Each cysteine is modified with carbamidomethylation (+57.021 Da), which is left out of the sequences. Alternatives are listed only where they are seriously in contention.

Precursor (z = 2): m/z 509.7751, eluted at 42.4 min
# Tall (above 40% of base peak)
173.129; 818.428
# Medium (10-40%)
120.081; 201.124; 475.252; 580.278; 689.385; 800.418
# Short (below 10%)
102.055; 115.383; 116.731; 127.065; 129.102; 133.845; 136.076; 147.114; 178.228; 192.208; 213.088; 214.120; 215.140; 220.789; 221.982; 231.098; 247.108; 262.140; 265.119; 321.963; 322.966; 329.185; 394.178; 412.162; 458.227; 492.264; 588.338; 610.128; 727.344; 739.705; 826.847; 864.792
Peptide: SLETLNVDK
Confidence: 0.99
Modified residues: none
Bonds covered: 6 of 8
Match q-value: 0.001
From protein: Fam-c protein (PBANKA_1465000, A0A509AT71)
Neutral mass: 1017.536 Da
Ion assignments:
imm E	102.055
y1-H2O	129.102
y1	147.114
a2	173.129
b2	201.124
int. ET-H2O	213.088
int. NV	214.120
int. TL	215.140
int. ET	231.098
y2	262.140
int. TLN	329.185
y4-NH3	458.227
y4	475.252
y5	588.338
y6	689.385
y7-H2O	800.418
y7	818.428

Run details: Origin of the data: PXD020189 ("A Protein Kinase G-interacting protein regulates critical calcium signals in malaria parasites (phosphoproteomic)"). The sample was taken from Plasmodium berghei ANKA. Conditions of this sample: strain: ANKA. The protein sample was treated with trypsin for digestion. Spectra from Orbitrap Fusion Lumos.